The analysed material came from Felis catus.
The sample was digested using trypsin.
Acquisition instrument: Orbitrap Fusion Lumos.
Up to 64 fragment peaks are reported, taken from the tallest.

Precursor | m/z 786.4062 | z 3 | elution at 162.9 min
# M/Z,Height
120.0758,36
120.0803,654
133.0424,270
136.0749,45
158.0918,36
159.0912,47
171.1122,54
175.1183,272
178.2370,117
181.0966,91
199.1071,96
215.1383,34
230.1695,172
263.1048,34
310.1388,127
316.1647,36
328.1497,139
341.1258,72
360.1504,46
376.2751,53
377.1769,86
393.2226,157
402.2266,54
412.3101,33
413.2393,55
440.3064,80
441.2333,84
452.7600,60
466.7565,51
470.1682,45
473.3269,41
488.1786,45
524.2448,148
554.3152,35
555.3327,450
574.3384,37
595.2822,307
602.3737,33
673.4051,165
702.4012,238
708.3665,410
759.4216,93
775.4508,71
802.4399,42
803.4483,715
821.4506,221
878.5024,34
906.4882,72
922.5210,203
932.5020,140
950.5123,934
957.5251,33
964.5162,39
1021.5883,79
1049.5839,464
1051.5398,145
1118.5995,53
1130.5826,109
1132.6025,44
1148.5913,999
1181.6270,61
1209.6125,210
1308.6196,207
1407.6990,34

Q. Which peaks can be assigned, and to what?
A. 120.0803 [imm(F)]; 133.0424 [imm(C(cam))]; 158.0918 [y1-NH3]; 171.1122 [internal PT-CO]; 175.1183 [y1]; 181.0966 [internal PT-H2O]; 199.1071 [internal PT]; 230.1695 [cleaved tag]; 310.1388 [internal PTE-H2O]; 328.1497 [internal PTE]; 360.1504 [y3-NH3]; 377.1769 [y3]; 402.2266 [y7-H2O++]; 412.3101 [a2]; 440.3064 [b2]; 441.2333 [internal PTEI]; 488.1786 [internal C(cam)PTE]; 524.2448 [y4]; 554.3152 [internal PTEII]; 555.3327 [b3]; 595.2822 [y5]; 702.4012 [b4]; 708.3665 [y6]; 775.4508 [a5]; 803.4483 [b5]; 821.4506 [y7]; 922.5210 [a6]; 932.5020 [b6-H2O]; 950.5123 [b6]; 1021.5883 [a7]; 1049.5839 [b7]; 1051.5398 [y9]; 1130.5826 [y10-H2O]; 1148.5913 [y10]; 1181.6270 [a8]; 1209.6125 [b8]; 1308.6196 [y11]

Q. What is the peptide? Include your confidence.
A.
1. (tmt)-PLDFTFVC(cam)PTEIIAFSDR 99%

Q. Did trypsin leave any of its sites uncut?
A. It has none.